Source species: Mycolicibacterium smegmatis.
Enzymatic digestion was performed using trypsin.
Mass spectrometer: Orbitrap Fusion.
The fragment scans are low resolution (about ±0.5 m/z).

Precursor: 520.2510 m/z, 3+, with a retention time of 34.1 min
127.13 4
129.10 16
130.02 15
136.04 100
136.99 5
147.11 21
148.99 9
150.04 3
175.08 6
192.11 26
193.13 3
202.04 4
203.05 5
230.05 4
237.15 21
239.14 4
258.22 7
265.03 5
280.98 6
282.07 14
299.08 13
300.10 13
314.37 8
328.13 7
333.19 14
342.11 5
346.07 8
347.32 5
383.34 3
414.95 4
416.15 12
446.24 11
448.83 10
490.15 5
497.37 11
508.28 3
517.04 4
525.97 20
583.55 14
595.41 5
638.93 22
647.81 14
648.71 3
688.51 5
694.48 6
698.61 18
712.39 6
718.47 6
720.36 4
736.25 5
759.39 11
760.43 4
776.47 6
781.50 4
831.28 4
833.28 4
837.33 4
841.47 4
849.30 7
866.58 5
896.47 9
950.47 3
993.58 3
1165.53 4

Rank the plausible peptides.
YTEDGPHAELLGEK, firm

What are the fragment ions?
y1 147.11 | y3 333.19 | y4 446.24 | y6 688.51 | y7 759.39 | y8 896.47 | y8^2+ 448.83 | y9 993.58 | y9^2+ 497.37 | y10^2+ 525.97 | y11 1165.53 | y11^2+ 583.55 | y12^2+ 647.81 | y13^2+ 698.61 | b2 265.03 | y1-H2O 129.10 | y2-H2O 258.22 | y12-H2O^2+ 638.93 | a2 237.15 | imm Y 136.04 | y7 isotope 760.43